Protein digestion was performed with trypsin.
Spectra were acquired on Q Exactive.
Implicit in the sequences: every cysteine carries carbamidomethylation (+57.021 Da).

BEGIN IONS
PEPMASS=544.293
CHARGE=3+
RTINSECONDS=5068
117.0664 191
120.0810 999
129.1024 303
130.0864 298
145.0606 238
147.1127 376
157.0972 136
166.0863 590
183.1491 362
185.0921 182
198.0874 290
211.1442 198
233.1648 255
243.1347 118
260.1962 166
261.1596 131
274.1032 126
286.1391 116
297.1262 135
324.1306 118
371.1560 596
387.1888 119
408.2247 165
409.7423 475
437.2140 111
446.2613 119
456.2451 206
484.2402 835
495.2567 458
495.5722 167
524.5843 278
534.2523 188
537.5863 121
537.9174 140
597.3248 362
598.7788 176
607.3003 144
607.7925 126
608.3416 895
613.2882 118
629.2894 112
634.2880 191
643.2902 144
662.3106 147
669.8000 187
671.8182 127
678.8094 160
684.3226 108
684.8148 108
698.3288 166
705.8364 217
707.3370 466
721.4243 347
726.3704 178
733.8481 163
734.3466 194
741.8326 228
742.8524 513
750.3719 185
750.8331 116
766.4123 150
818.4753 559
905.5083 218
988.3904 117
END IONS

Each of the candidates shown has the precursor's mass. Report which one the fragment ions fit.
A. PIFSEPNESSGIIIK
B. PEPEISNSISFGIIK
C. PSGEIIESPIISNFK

C
Tally of matched b and y ions: 3 for A, 2 for B and 13 for C.

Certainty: very high, 99%
Interpreted peaks:
  117.0664 int. SG-CO
  120.0810 imm. F
  129.1024 y(1)-H2O
  130.0864 y(1)-NH3
  145.0606 int. SG
  147.1127 y(1)
  157.0972 a(2)
  183.1491 int. PI-CO
  185.0921 b(2)
  211.1442 int. PI
  243.1347 int. EI
  274.1032 int. SGE
  371.1560 b(4)
  387.1888 int. SGEI
  408.2247 y(3)
  409.7423 y(7)²⁺
  456.2451 a(5)
  484.2402 b(5)
  495.2567 y(4)
  597.3248 b(6)
  608.3416 y(5)
  721.4243 y(6)
  726.3704 b(7)
  818.4753 y(7)
  905.5083 y(8)